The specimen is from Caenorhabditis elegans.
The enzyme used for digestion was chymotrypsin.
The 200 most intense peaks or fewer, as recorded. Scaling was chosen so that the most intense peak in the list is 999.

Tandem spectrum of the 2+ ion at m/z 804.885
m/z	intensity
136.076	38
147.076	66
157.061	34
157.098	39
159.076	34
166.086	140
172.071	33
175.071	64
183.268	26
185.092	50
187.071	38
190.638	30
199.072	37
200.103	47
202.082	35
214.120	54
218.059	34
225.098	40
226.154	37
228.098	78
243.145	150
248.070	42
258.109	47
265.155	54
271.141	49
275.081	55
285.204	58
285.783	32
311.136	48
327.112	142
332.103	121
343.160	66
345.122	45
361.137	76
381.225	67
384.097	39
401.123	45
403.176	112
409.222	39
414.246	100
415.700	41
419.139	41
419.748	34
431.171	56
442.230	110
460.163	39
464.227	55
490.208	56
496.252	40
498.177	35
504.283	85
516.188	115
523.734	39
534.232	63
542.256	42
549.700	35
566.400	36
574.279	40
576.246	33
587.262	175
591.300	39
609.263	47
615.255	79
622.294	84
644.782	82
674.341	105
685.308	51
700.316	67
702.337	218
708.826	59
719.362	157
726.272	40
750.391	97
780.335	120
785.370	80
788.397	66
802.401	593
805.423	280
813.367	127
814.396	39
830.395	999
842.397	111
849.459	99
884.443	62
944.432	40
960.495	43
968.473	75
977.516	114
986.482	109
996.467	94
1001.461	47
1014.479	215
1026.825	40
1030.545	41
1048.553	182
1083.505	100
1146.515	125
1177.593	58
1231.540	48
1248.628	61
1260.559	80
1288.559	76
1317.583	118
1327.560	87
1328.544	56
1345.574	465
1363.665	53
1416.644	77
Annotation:
* 166.086 = y1+
* 622.294 = y5+
* 750.391 = y6+
* 849.459 = y7+
* 977.516 = y8+
* 1048.553 = y9+
* 1177.593 = y10+
* 1248.628 = y11+
* 1363.665 = y12+
* 175.071 = b2+
* 361.137 = b4+
* 960.495 = y8-NH3+
* 1030.545 = y9-H2O+
* 157.061 = b2-H2O+
* 228.098 = b3-H2O+
* 1083.505 = b11-H2O+
* 542.256 = b11-H2O++
* 147.076 = a2+
Best candidate: SSADAEAQVKNRGEF
P(correct): 0.99
Elemental formula: C66H105N21O26 | Monoisotopic mass: 1607.7540 Da | Backbone bonds with an ion: 10 of 14 | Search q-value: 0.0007